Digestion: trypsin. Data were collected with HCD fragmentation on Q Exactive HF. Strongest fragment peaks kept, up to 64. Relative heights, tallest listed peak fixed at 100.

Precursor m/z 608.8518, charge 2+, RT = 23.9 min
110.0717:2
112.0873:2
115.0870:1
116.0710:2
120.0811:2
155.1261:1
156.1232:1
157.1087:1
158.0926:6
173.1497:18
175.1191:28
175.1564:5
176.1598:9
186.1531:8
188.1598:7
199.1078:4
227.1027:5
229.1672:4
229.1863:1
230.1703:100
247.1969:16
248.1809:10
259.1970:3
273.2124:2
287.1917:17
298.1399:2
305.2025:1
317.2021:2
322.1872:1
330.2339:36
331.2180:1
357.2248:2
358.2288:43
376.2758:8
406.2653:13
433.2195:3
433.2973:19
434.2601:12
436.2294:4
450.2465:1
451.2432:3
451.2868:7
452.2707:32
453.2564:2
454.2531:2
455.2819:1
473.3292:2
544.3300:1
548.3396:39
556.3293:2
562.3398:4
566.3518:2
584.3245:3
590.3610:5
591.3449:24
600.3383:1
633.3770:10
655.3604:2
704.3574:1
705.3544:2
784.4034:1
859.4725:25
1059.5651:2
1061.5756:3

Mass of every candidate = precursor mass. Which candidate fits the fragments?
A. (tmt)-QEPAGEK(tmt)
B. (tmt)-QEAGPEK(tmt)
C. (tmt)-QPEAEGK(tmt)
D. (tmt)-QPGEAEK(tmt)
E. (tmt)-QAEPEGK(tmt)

Choose C, (tmt)-QPEAEGK(tmt).

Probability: 99%
What each peak is:
230.1703,intact tag
298.1399,internal PEA
330.2339,a1
358.2288,b1
376.2758,y1
433.2973,y2
455.2819,b2
544.3300,y3-H2O
556.3293,a3
562.3398,y3
584.3245,b3
600.3383,precursor-NH3++
633.3770,y4
655.3604,b4
784.4034,b5
859.4725,y6